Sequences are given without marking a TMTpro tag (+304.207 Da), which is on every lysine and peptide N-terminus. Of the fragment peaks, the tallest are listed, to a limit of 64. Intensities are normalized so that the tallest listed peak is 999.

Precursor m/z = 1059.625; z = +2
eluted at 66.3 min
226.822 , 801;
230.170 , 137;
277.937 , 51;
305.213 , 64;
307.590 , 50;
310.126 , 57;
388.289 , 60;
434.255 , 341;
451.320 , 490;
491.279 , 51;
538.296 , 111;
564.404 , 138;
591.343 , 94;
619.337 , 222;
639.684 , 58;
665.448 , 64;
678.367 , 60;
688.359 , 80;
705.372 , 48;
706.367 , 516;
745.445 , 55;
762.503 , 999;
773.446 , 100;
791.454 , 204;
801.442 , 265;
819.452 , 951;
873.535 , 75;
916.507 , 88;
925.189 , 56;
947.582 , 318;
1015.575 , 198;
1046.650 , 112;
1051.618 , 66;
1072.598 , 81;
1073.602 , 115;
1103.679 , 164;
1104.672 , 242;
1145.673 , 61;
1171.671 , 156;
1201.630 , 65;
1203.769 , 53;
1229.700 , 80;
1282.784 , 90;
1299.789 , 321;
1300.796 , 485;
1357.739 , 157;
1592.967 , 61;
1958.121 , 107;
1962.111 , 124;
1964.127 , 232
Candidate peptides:
1. EGQSLPVGVGQPTLK 99%
Modifications: only the fixed ones | Theoretical neutral mass: 2117.2341 Da | Matched intensity: 70% | Backbone bonds with an ion: 13 of 14 | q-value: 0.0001 | Measured neutral mass: 2117.235 Da
Peak identities: y1 at 451.320, y2 at 564.404, y3 at 665.448, y4 at 762.503, y6 at 947.582, y7 at 1046.650, y8 at 1103.679, y10 at 1299.789, b1 at 434.255, b2 at 491.279, b3 at 619.337, b4 at 706.367, b5 at 819.452, b6 at 916.507, b7 at 1015.575, b8 at 1072.598, b9 at 1171.671, y5-NH3 at 873.535, y10-NH3 at 1282.784, b4-H2O at 688.359, b5-H2O at 801.442, a3 at 591.343, a5 at 791.454, PVGVGQ internal at 538.296, tag ion at 305.213, y10 iso1 at 1300.796

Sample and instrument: Digestion protease: trypsin. Spectra from Orbitrap Fusion Lumos.